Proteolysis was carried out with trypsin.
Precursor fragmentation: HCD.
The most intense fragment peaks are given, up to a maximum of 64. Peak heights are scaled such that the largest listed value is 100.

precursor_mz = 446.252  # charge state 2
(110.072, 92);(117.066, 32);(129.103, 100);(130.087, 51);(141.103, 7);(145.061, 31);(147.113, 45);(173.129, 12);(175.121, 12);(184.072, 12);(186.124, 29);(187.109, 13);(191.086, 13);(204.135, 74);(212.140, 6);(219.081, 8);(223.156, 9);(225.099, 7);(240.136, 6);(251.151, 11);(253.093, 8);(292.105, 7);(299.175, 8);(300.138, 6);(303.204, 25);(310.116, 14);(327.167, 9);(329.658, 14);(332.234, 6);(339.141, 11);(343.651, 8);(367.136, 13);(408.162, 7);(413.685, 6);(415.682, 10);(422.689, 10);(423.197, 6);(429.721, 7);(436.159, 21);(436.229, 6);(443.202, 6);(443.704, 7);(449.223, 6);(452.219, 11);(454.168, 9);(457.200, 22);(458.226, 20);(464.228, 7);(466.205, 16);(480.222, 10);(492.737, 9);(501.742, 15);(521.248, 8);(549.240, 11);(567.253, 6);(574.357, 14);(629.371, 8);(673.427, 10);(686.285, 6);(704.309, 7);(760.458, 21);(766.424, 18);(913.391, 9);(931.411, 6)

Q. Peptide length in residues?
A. The peptide is 8 residues long.

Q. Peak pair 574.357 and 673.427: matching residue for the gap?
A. With a residue mass of 99.068, valine (V) matches the gap of 99.070.

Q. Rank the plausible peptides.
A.
* MSVLEGKK [0.98]

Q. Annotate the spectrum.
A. 129.103 y1-H2O | 130.087 y1-NH3 | 147.113 y1 | 191.086 a2 | 219.081 b2 | 300.138 b3-H2O | 332.234 y3 | 574.357 y5 | 673.427 y6 | 760.458 y7

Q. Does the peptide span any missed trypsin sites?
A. After K7; 1 in total.